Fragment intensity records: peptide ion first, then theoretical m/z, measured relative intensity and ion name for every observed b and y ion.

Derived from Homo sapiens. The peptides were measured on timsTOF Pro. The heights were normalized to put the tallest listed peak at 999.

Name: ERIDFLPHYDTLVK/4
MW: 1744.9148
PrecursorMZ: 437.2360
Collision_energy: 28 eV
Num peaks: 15
246.181 276 y2
286.151 270 b2
359.265 206 y3
399.235 241 b3
438.235 599 y7^2+
460.313 370 y4
486.761 370 y8^2+
504.767 447 b8^2+
514.262 870 b4
575.340 347 y5
661.330 364 b5
738.403 999 y6
774.414 206 b6
875.462 229 y7
972.515 311 y8

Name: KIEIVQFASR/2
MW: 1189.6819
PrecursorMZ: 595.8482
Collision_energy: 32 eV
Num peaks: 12
262.151 362 y2
333.188 459 y3
371.229 408 b3
480.257 601 y4
484.313 235 b4
608.315 372 y5
707.383 500 y6
711.440 265 b6
820.468 438 y7
858.508 235 b7
949.510 999 y8
1062.594 316 y9

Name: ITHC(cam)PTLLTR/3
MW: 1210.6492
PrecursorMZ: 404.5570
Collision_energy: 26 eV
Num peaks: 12
276.167 287 y2
352.198 164 b3
389.251 470 y3
499.266 243 y8^2+
502.335 999 y4
512.229 252 b4
549.790 217 y9^2+
603.382 176 y5
700.435 375 y6
710.329 205 b6
823.413 41 b7
860.466 145 y7

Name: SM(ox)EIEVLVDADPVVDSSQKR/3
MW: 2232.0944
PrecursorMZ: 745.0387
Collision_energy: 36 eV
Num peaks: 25
235.075 481 b2
303.214 703 y2
364.117 444 b3
477.201 681 b4
508.280 829 y9^2+
518.305 281 y4
565.794 592 y10^2+
605.337 829 y5
606.244 355 b5
658.826 999 y12^2+
705.312 326 b6
708.360 466 y13^2+
720.363 444 y6
764.902 577 y14^2+
814.436 259 y15^2+
818.396 318 b7
819.432 81 y7
878.957 466 y16^2+
917.465 163 b8
935.499 466 y17^2+
1000.021 429 y18^2+
1015.553 303 y9
1073.538 74 y19^2+
1130.580 392 y10
1316.644 348 y12

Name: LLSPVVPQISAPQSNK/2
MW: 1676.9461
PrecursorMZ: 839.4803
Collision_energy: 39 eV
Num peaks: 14
227.175 291 b2
314.207 589 b3
348.188 999 y3
510.329 297 b5
573.299 256 y5
609.397 440 b6
644.336 143 y6
731.368 422 y7
834.508 59 b8
844.452 65 y8
972.511 59 y9
1069.564 518 y10
1168.632 440 y11
1364.753 262 y13

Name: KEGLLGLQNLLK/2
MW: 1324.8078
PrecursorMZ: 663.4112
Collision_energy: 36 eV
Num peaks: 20
258.145 279 b2
260.197 511 y2
315.166 274 b3
373.281 316 y3
428.250 358 b4
487.324 697 y4
541.334 948 b5
598.356 488 b6
615.382 353 y5
711.440 251 b7
728.466 200 y6
785.488 999 y7
839.499 530 b8
898.572 325 y8
953.541 511 b9
1011.656 190 y9
1066.625 646 b10
1068.678 214 y10
1179.710 316 b11
1197.720 98 y11